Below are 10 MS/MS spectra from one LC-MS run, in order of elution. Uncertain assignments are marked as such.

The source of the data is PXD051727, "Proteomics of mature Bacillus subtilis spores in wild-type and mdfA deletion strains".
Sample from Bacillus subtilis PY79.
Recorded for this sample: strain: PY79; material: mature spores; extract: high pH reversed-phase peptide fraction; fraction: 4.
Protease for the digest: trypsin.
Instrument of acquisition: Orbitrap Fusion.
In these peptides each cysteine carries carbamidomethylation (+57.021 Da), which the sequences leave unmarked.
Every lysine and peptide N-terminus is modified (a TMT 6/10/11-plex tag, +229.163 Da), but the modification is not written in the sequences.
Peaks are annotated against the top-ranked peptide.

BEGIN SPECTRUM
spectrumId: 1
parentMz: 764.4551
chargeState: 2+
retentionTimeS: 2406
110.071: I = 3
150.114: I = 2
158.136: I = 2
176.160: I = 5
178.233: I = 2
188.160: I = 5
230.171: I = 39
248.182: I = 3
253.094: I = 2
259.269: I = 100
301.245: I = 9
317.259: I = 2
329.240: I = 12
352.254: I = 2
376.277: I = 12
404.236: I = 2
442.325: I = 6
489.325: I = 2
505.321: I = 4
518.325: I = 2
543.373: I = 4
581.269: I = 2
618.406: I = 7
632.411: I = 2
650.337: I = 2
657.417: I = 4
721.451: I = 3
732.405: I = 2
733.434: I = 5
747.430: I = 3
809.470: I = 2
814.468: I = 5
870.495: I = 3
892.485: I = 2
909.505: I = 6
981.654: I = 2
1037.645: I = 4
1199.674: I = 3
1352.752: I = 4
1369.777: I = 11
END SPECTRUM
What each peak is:
m/z 110.071: imm H
m/z 230.171: intact tag
m/z 301.245: a1
m/z 329.240: b1
m/z 376.277: y1
m/z 442.325: b2
m/z 505.321: y2
m/z 543.373: b3
m/z 618.406: y3
m/z 657.417: b4
m/z 733.434: y4
m/z 870.495: y5
m/z 892.485: b6-NH3
m/z 909.505: b6
Candidate: VLTNHDLEK with an M+1 precursor
Probability: 0.99
Calculated mass: 1525.8870 Da | Order not fixed by the main ion series: none

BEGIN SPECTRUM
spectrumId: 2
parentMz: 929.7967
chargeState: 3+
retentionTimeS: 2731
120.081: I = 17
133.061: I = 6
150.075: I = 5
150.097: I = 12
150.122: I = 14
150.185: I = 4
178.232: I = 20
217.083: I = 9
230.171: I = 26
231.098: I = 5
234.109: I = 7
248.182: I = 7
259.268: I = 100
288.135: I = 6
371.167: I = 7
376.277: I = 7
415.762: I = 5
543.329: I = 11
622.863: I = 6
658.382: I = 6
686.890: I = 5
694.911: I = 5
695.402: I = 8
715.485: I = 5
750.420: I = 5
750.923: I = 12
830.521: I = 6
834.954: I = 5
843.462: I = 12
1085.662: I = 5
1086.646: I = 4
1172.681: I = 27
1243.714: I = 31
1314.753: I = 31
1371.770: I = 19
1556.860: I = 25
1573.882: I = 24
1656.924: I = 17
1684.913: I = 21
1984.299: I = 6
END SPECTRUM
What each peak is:
m/z 120.081: imm F
m/z 217.083: y2-H2O
m/z 230.171: intact tag
m/z 371.167: internal-QNQ
m/z 543.329: b5++
m/z 715.485: b2
m/z 750.420: b10++
m/z 1085.662: b5
m/z 1172.681: b6
m/z 1243.714: b7
m/z 1314.753: b8
m/z 1371.770: b9
m/z 1556.860: b11
m/z 1656.924: a12
m/z 1684.913: b12
Candidate: KQNQQSAAGQGQFGTEFASETD
Probability: 0.90
Calculated mass: 2786.3513 Da | Order not fixed by the main ion series: K1-Q2, N3-Q5, F13-D22

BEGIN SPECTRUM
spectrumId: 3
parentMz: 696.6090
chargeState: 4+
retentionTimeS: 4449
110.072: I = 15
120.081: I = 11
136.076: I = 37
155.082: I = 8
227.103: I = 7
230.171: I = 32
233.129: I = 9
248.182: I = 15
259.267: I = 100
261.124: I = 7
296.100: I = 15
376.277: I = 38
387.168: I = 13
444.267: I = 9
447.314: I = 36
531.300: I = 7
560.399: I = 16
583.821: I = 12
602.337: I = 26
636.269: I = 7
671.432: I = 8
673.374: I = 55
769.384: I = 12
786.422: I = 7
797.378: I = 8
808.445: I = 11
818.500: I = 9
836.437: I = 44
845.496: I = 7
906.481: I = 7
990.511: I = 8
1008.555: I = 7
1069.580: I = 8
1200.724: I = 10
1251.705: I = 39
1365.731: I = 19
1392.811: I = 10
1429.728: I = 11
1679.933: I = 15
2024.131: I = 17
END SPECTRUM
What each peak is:
m/z 136.076: imm Y
m/z 230.171: intact tag
m/z 376.277: y1
m/z 444.267: b2
m/z 447.314: y2
m/z 531.300: b3
m/z 560.399: y3
m/z 602.337: b4
m/z 636.269: internal-PPYYD
m/z 673.374: b5
m/z 808.445: a6
m/z 836.437: b6
m/z 845.496: y6-CH4SO
m/z 990.511: b8
m/z 1008.555: y7-CH4SO
m/z 1365.731: y10-CH4SO
m/z 1429.728: y10
Candidate: VDSAAYPGYSIPPYYDSM(ox)IAK with an M+1 precursor
Probability: 0.99
Calculated mass: 2781.3977 Da | Order not fixed by the main ion series: V1-D2, P7-G8, Y9-I11, P12-M18

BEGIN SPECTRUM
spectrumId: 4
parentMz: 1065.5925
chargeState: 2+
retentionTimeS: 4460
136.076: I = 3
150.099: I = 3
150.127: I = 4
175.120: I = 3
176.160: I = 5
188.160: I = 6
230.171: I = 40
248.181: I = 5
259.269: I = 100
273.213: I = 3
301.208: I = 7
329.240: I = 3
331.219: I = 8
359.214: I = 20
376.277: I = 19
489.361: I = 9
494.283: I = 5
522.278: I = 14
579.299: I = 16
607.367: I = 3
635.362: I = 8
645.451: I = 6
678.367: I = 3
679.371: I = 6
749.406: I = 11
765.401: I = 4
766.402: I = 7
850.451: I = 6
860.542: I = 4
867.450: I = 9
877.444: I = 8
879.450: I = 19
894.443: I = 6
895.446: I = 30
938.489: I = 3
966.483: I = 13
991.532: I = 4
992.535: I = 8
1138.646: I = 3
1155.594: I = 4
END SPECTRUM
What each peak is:
m/z 136.076: imm Y
m/z 230.171: intact tag
m/z 331.219: a1
m/z 359.214: b1
m/z 376.277: y1
m/z 489.361: y2
m/z 494.283: a2
m/z 522.278: b2
m/z 607.367: a3
m/z 635.362: b3
m/z 645.451: y4
m/z 749.406: b4
m/z 860.542: y6
m/z 991.532: b6
m/z 992.535: b6 M+1
Candidate: EYLNEIYNSQGVLK with an M+2 precursor
Probability: 0.95
Calculated mass: 2127.1618 Da | Order not fixed by the main ion series: E5-I6, Y7-N8, S9-Q10, G11-V12

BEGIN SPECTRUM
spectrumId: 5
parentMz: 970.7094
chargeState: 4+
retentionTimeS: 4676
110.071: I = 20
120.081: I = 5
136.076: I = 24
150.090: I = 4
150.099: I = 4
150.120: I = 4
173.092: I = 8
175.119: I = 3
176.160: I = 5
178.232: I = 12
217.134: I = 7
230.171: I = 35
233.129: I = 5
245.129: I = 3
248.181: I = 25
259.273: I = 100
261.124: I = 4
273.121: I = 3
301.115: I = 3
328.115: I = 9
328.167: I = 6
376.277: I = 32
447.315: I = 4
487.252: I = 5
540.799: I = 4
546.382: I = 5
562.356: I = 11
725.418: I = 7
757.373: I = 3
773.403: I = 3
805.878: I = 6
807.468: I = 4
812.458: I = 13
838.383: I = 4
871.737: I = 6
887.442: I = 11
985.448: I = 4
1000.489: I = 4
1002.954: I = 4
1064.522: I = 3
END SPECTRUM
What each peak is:
m/z 110.071: imm H
m/z 136.076: imm Y
m/z 230.171: intact tag
m/z 328.115: internal-PDD
m/z 376.277: y1
m/z 562.356: y2
m/z 725.418: y3
m/z 773.403: b5
m/z 812.458: y4
m/z 887.442: b6
Candidate: NENVSNPM(ox)QHYDLSEAPYYPDDLQSYWK with an M+2 precursor
Probability: 0.55

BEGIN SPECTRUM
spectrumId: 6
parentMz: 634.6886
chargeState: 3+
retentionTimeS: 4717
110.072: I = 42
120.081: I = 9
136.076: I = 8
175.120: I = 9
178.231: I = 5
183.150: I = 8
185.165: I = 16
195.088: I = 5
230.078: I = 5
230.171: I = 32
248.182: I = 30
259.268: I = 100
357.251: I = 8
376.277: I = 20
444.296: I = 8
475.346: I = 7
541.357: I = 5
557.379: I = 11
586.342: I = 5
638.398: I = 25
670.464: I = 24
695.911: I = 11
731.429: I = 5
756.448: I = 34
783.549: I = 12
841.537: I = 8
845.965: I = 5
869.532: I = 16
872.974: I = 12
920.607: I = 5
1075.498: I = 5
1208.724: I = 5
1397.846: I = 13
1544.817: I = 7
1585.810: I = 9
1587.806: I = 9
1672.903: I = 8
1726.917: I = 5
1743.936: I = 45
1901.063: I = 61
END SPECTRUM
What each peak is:
m/z 136.076: imm Y
m/z 230.171: intact tag
m/z 376.277: y1
m/z 444.296: a2
m/z 638.398: b4-H2O
Candidate: ELAIQVSEELYK, carrying a sodium ion in place of a proton (+21.982 Da) at an undetermined site
Probability: 0.25
Could also be: EGYFKDNDVK - 0.10

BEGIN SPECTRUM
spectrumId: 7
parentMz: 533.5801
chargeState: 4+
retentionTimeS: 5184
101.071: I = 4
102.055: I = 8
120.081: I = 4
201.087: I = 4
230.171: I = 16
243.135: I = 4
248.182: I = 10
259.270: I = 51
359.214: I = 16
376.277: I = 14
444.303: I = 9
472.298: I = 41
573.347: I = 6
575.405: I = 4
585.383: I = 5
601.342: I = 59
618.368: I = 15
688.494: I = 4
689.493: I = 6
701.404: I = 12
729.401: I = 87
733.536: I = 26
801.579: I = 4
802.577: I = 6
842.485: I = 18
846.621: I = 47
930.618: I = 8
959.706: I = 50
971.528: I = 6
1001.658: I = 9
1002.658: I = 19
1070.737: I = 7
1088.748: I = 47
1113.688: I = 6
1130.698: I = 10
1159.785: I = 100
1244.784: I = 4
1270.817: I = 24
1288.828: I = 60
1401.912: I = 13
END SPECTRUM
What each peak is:
m/z 101.071: imm Q
m/z 102.055: imm E
m/z 201.087: internal-EA
m/z 230.171: intact tag
m/z 243.135: internal-IE
m/z 359.214: b1
m/z 376.277: y1
m/z 444.303: a2
m/z 472.298: b2
m/z 573.347: a3
m/z 601.342: b3
m/z 701.404: a4
m/z 729.401: b4
m/z 733.536: y2
m/z 842.485: b5
m/z 846.621: y3
m/z 959.706: y4
m/z 971.528: b6
m/z 1070.737: y5-H2O
m/z 1088.748: y5
m/z 1159.785: y6
m/z 1270.817: y7-H2O
m/z 1288.828: y7
m/z 1401.912: y8
Candidate: EIEQLEAEILKK with an M+1 precursor
Probability: 0.99
Calculated mass: 2129.2916 Da | Order not fixed by the main ion series: none

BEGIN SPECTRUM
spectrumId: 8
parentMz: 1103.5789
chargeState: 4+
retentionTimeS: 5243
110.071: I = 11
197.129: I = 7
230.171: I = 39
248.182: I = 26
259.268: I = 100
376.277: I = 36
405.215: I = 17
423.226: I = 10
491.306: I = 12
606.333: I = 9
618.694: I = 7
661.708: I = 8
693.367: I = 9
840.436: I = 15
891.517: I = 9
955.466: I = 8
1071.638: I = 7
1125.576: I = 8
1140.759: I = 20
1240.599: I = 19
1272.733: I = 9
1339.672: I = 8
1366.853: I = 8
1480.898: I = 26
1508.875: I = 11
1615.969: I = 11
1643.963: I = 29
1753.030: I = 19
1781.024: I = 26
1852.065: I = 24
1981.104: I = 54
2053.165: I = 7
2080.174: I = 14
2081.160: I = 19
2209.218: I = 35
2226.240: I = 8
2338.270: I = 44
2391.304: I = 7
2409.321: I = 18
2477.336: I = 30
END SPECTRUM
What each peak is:
m/z 110.071: imm H
m/z 230.171: intact tag
m/z 376.277: y1
m/z 491.306: y2
m/z 606.333: y3
m/z 693.367: y4
m/z 840.436: y5
m/z 955.466: y6
m/z 1125.576: y8
m/z 1140.759: b6
m/z 1240.599: y9
m/z 1339.672: y10
m/z 1366.853: b8
m/z 1480.898: b9
m/z 1615.969: a10
m/z 1643.963: b10
m/z 1753.030: a11
m/z 1781.024: b11
m/z 1852.065: b12
m/z 1981.104: b13
m/z 2080.174: b14
m/z 2081.160: b14 M+1
m/z 2209.218: b15
m/z 2391.304: b17-NH3
m/z 2477.336: b18-H2O
Candidate: LVLNKNPENYHAEVEQASFGTGVLVDGLDFSDDK with an M+3 precursor
Probability: 0.90
Could also be: LVLNKNPENYHAEVEQ(deam)ASFGTGVLVDGLDFSDDK with an M+2 precursor - 0.05
Calculated mass: 4407.2843 Da | Order not fixed by the main ion series: L1-N6, P7-E8, Q16-L24, G27-L28

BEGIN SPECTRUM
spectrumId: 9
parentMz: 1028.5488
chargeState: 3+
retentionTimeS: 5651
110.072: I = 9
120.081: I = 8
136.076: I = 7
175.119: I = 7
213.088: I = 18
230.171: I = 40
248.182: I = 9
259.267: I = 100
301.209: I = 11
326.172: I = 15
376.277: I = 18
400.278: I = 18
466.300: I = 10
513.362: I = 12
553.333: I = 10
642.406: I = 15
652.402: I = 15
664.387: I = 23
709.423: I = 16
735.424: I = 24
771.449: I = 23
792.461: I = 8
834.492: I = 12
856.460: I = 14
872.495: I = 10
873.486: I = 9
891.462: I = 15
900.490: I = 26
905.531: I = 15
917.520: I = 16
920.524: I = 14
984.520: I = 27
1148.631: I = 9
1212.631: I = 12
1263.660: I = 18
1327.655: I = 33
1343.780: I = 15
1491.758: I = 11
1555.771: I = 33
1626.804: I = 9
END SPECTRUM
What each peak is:
m/z 110.072: imm H
m/z 213.088: internal-PD
m/z 230.171: intact tag
m/z 326.172: internal-IPD
m/z 376.277: y1
m/z 466.300: b2
m/z 553.333: b3
m/z 652.402: b4
m/z 664.387: y5
m/z 709.423: b5
m/z 735.424: y6
m/z 792.461: b6-CH4SO
m/z 834.492: y7
m/z 856.460: b6
m/z 905.531: y8
m/z 920.524: b7-CH4SO
m/z 984.520: b7
m/z 1148.631: b9-CH4SO
m/z 1212.631: b9
m/z 1263.660: b10-CH4SO
m/z 1327.655: b10
m/z 1343.780: y12
m/z 1555.771: b12
m/z 1626.804: b13
Candidate: VHSVGM(ox)QLDDIDAIPDIIAVAGGSSK with an M+1 precursor
Probability: 0.99
Calculated mass: 3081.6422 Da | Order not fixed by the main ion series: V1-H2, L8-D9, I11-D12, P15-I18, G22-S25

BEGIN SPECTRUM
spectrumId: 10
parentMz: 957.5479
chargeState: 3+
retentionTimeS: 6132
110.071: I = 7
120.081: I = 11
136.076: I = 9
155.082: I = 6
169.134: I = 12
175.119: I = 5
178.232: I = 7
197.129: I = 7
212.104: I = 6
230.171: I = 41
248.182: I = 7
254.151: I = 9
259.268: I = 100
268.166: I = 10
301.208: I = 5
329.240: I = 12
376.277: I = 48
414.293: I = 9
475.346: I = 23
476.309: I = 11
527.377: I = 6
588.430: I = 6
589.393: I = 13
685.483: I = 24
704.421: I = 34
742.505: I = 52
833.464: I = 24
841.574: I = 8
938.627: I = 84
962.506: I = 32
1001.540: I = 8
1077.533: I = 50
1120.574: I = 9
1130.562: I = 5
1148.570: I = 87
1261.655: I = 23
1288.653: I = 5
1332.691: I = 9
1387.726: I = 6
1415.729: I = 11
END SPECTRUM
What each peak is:
m/z 120.081: imm F
m/z 155.082: internal-GP
m/z 169.134: internal-PV-CO
m/z 197.129: internal-PV
m/z 230.171: intact tag
m/z 254.151: internal-PVG
m/z 268.166: internal-GIP
m/z 329.240: b1
m/z 376.277: y1
m/z 475.346: y2
m/z 476.309: b2
m/z 588.430: y3
m/z 589.393: b3
m/z 685.483: y4
m/z 704.421: b4
m/z 742.505: y5
m/z 833.464: b5
m/z 841.574: y6
m/z 938.627: y7
m/z 962.506: b6
m/z 1077.533: b7
m/z 1120.574: a8
m/z 1130.562: b8-H2O
m/z 1148.570: b8
m/z 1261.655: b9
m/z 1332.691: b10
m/z 1415.729: b11-H2O
Candidate: VFLDEEN(deam)AIATVQTGIPVGPLVK with an M+1 precursor
Probability: 0.85
Calculated mass: 2868.6254 Da | Order not fixed by the main ion series: T11-I16